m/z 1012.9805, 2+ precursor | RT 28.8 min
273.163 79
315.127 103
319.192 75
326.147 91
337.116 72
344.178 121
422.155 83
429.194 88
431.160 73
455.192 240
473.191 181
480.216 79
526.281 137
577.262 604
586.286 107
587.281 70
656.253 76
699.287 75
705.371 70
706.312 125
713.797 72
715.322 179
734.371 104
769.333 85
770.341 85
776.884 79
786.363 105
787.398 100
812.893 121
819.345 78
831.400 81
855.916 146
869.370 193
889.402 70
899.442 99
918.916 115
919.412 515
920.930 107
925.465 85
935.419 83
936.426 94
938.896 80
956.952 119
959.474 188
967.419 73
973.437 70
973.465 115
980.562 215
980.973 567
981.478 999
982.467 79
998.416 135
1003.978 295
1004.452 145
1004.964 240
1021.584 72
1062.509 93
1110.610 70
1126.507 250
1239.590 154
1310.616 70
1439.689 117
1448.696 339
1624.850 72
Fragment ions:
480.22 y4
577.26 y5 +P
706.31 y6 +E
869.37 y7 +Y
998.42 y8 +E
1126.51 y9 +K
1239.59 y10 +L
1310.62 y11 +A
1439.69 y12 +E
776.88 y13++ +I
855.92 y15++ +SA
315.13 b3 +NAE
473.19 b5 +SA
586.29 b6 +I
715.32 b7 +E
786.36 b8 +A
899.44 b9 +L
1448.70 b13
1062.51 y9-CH4SO
455.19 b5-H2O
769.33 b8-NH3
980.97 precursor-CH4SO++
1003.98 precursor-H2O++
1004.45 precursor-NH3++
422.16 int. EYE
431.16 int. PEM(ox)G
770.34 b8-NH3 isotope
981.48 precursor-CH4SO++ isotope
Suggested sequence: NAESAIEALKEYEPEM(ox)GK
Estimated confidence: very high, 99%
PTMs: oxidation on M16 | Formula: C86H137N21O33S | Monoisotopic mass: 2023.9408 Da | Backbone bonds with an ion: 11 of 17 | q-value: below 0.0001 | Organism: Mus musculus | Observed mass: 2023.946 Da | Order taken from the database: N1-E3, S4-A5, E15-K18

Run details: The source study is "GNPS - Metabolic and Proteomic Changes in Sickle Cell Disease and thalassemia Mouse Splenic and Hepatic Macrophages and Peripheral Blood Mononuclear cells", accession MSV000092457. Species: Mus musculus. Recorded for this sample: material: spleen macrophages; health: beta-thalassemia; genotype: Hbbth3/+ (heterozygous beta1/beta2 globin deletion). Digestion protease: trypsin. Data were collected on timsTOF Pro 2.